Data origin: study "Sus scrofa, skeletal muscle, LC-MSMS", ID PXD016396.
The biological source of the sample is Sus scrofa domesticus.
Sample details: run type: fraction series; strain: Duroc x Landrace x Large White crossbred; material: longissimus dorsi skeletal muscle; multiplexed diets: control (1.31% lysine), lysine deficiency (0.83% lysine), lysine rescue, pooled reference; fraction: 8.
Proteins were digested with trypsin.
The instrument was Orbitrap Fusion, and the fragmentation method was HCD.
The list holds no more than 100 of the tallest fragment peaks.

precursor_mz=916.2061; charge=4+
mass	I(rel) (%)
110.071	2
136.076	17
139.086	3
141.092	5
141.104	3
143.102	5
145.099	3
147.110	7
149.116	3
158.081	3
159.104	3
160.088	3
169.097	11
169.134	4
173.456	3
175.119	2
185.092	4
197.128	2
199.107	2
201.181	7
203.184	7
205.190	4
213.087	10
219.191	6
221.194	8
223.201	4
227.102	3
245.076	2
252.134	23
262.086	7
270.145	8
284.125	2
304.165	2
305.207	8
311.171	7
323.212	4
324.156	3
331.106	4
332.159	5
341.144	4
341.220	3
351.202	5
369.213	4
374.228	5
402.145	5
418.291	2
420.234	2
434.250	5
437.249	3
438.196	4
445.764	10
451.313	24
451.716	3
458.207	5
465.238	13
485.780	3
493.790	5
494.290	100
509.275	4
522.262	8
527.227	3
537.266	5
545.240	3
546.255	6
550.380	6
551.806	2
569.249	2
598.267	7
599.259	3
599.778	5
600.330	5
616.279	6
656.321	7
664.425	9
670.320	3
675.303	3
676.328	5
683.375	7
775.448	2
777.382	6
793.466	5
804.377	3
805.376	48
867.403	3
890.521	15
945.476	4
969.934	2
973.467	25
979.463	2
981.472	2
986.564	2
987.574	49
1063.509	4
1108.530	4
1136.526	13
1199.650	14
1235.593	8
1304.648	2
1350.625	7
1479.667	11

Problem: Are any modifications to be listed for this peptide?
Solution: Yes, namely an iTRAQ 8-plex tag on the N-terminus, carbamidomethylation on C1, oxidation on M15 and an iTRAQ 8-plex tag on K29.

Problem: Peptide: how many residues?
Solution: 29 amino acid residues.

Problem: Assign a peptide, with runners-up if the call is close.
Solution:
#1 (itraq8)-C(cam)GPGEPAYVDEPVNM(ox)SAPATVPDPPENVK(itraq8) | 0.99

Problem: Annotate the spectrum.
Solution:
451.313: y1
550.380: y2
664.425: y3
793.466: y4
890.521: y5
445.764: y5(2+)
987.574: y6
494.290: y6(2+)
551.806: y7(2+)
1199.650: y8
600.330: y8(2+)
465.238: b1
522.262: b2
676.328: b4
805.376: b5
973.467: b7
1136.526: b8
1235.593: b9
1350.625: b10
1479.667: b11
775.448: y4-H2O
485.780: y6-NH3(2+)
437.249: a1
777.382: a5
945.476: a7
1108.530: a8
169.097: internal-PA
169.134: internal-PV-CO
185.092: internal-PD-CO
197.128: internal-PV
199.107: internal-EP-CO
213.087: internal-PD
227.102: internal-EP
245.076: internal-DE
252.134: internal-PAT-H2O
262.086: internal-NM(ox)
270.145: internal-PAT
311.171: internal-PVN
324.156: internal-PPE
332.159: internal-PAY
341.144: internal-PEN
369.213: internal-PATV
438.196: internal-PPEN
458.207: internal-PVNM(ox)
537.266: internal-PPENV
545.240: internal-PVNM(ox)S
546.255: internal-PAYVD
136.076: imm(Y)

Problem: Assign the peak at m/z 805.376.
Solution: mz=805.376; ion=b5; description=the first 5 residues (CGPGE), charge 1+